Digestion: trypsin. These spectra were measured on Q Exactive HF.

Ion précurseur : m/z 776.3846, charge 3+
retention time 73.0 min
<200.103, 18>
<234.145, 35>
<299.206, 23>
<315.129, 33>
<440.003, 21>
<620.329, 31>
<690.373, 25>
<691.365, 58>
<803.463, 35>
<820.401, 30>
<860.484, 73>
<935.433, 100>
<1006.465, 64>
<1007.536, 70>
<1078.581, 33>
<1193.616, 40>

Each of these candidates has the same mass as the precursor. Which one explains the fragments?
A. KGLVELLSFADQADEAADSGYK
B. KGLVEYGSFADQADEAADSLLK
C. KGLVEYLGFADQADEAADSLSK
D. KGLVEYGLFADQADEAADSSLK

The answer is KGLVEYLGFADQADEAADSLSK, option C.

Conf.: almost certain
Peaks accounted for:
- int(QA), 200.103
- y2, 234.145
- b3, 299.206
- int(ADQ), 315.129
- y6, 620.329
- b6, 690.373
- y7, 691.365
- b7, 803.463
- y8, 820.401
- b8, 860.484
- y9, 935.433
- y10, 1006.465
- b9, 1007.536
- b10, 1078.581
- b11, 1193.616